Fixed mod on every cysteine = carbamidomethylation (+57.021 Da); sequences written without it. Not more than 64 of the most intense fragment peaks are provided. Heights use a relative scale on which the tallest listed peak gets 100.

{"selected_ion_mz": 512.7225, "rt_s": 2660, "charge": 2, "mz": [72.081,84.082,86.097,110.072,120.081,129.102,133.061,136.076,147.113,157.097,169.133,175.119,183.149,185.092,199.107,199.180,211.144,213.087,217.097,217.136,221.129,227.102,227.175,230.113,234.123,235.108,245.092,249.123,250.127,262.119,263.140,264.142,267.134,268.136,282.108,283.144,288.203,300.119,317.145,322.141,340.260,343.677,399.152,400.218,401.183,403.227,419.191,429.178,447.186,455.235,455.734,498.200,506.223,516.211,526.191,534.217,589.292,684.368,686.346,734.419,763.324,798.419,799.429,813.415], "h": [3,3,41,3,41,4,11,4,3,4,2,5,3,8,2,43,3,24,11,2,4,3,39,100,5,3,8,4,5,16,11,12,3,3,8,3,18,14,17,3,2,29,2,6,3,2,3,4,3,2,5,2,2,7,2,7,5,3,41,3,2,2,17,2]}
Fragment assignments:
  133.061 y1
  230.113 y2
  317.145 y3
  763.324 y7
  262.119 b2
  213.087 y2-NH3
  300.119 y3-NH3
  447.186 y4-NH3
  534.217 y5-NH3
  245.092 b2-NH3
  234.123 a2
  322.141 internal SFS
  419.191 internal SFSP
  120.081 Imm-F
Proposed peptide: FNPDSFSPN
Confidence: 98%
Alternatives: none close
Formula: C46H61N11O16
Monoisotopic mass: 1023.4298 Da
Cleavages seen: 4 of 8
Residues the ladder does not order: F1-N2, P3-F6

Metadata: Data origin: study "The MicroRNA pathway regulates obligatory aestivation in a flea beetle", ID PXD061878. The sample under study is from Psylliodes chrysocephalus. Sample details: material: whole body, adult females (pool of 4). Cleaved with trypsin. The peptide ions were fragmented by HCD; the mass spectrometer was Q Exactive.